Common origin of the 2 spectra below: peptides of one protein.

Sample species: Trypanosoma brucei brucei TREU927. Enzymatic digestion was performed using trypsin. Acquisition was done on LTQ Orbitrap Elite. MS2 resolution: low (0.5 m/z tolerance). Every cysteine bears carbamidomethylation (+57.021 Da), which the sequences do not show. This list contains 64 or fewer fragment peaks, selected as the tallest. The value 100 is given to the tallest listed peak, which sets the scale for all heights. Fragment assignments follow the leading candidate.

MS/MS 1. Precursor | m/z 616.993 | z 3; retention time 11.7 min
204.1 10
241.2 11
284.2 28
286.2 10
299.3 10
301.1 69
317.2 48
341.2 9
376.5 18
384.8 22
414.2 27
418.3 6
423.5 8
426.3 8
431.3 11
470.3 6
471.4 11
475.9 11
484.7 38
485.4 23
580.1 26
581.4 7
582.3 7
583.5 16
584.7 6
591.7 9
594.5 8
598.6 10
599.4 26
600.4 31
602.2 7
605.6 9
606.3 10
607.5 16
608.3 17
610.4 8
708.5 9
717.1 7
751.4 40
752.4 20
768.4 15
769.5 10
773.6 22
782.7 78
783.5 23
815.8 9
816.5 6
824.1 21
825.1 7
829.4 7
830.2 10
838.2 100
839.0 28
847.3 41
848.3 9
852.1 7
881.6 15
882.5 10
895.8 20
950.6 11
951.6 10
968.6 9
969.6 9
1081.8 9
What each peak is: y3 +NER at 418.3; y6 +PPR at 768.4; y11^3+ at 414.2; y14^2+ +PLN at 782.7; y15^2+ +E at 847.3; b2 +RE at 286.2; b5 +PLN at 610.4; b6^2+ +A at 341.2; b10 at 1081.8; b15^2+ at 838.2; y6-NH3 at 751.4; a5 at 582.3; b9-H2O^2+ or y8-H2O^2+ at 475.9; y8^2+ or b9^2+ at 484.7; b14^2+ or y14-H2O^2+ at 773.6; y7 or b8 at 881.6; b9-H2O or y8-H2O at 950.6; y8 or b9 at 968.6
Peptide matches:
* REPLNAAESIPPRNER (prob. 0.99)

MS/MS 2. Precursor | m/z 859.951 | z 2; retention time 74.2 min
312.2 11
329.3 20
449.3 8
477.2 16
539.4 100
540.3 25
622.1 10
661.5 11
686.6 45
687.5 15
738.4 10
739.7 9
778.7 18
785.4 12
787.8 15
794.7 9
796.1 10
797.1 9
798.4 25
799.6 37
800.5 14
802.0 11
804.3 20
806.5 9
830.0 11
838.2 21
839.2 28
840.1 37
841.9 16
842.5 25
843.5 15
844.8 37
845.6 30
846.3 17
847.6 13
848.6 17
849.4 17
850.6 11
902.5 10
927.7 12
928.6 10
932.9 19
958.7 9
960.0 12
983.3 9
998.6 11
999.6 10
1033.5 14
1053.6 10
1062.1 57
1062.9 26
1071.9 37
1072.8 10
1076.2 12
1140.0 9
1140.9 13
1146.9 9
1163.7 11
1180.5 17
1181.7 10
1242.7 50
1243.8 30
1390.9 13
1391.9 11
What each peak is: y3 +PGR at 329.3; y5 +PL at 539.4; y6 +F at 686.6; y7 +L at 799.6; y8 +Q at 927.7; y9 +A at 998.6; y11 +PF at 1242.7; y11^2+ at 622.1; y14^2+ +PDT at 778.7; b4 at 477.2; b9 at 1033.5; b10 +F at 1180.5; y3-NH3 at 312.2; b10-NH3 at 1163.7; a4 at 449.3; y5 13C at 540.3; y6 13C at 687.5; y7 13C at 800.5; b10 13C at 1181.7; y11 13C at 1243.8
Peptide matches:
* YPDTPFAQLFPLPGR (prob. 0.99)

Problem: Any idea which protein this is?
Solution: Potassium voltage-gated channel, putative (Tb10.61.0090, Q387P8).

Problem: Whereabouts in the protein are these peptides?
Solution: YPDTPFAQLFPLPGR (31-45), REPLNAAESIPPRNER (284-299).

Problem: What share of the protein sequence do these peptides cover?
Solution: The covered part amounts to 31 of 307 residues (10%).